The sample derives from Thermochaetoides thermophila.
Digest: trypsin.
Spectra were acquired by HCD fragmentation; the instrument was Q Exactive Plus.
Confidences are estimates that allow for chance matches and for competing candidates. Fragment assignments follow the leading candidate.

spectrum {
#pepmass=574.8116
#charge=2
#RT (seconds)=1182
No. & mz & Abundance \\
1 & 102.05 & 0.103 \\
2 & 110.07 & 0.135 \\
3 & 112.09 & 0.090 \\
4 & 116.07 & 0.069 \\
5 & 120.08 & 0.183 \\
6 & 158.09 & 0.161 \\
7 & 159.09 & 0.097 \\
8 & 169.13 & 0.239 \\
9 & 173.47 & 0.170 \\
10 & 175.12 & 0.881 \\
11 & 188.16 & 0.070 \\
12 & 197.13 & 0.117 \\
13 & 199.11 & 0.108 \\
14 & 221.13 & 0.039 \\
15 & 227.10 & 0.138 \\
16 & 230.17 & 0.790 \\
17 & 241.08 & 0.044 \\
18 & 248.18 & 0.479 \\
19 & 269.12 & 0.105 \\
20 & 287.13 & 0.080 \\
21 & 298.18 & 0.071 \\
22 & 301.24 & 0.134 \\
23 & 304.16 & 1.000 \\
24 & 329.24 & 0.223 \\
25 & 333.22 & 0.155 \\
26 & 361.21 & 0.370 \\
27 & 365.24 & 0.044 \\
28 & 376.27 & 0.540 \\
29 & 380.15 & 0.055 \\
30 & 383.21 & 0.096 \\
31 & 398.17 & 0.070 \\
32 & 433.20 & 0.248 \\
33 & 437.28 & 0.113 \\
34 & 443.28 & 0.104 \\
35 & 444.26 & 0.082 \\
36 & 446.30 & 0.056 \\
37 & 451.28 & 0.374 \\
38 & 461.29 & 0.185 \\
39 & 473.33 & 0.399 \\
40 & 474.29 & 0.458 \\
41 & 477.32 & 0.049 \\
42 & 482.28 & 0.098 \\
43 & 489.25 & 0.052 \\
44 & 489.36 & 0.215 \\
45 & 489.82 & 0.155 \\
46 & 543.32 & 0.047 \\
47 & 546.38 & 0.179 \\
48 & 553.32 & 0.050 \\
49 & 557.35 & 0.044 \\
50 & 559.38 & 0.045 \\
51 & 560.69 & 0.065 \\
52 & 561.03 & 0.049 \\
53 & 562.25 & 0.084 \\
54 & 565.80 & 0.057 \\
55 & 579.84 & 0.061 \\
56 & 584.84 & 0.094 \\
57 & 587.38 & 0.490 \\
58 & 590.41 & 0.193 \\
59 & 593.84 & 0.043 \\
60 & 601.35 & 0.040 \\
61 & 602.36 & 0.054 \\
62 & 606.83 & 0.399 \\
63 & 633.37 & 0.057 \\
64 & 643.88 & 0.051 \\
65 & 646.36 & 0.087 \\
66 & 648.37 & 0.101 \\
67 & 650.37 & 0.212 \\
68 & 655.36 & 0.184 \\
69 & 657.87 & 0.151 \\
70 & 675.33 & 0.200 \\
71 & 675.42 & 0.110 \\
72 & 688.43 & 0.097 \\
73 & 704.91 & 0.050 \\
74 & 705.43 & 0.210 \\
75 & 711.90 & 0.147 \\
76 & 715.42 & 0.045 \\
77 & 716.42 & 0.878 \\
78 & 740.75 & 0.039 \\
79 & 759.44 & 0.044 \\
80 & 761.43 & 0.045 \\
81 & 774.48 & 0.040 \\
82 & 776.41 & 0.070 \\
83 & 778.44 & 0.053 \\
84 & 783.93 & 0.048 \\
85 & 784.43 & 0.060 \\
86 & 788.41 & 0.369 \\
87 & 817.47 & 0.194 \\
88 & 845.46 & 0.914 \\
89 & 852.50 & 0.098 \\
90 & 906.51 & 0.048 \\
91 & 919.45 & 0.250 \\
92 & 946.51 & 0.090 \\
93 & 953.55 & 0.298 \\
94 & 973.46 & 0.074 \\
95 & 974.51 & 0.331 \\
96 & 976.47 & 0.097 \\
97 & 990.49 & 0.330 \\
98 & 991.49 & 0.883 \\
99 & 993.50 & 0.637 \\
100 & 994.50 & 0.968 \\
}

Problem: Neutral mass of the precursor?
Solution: 1147.609 Da = 2 × (m/z − 1.00728).

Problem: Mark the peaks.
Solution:
y2	304.16
b5	845.46
y1	175.12
b4	716.42
cleaved tag	230.17
b3	587.38
b2	474.29
b1	361.21
y6	788.41
b6	974.51
y3	433.20
y5	675.33
a5	817.47
y1-NH3	158.09
a1	333.22
imm E	102.05
a4	688.43
a6	946.51
imm R-NH3	112.09
y4	562.25
y2-NH3	287.13
p-H2O 2+	565.80
a2	446.30
a3	559.38

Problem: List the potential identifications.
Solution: [TMT6plex]-MLLEEER
ID confidence: 0.99

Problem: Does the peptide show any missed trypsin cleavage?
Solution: No, none.

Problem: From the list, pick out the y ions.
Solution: y1, y2, y3, y4, y5 and y6.

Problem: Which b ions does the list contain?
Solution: b1, b2, b3, b4, b5 and b6.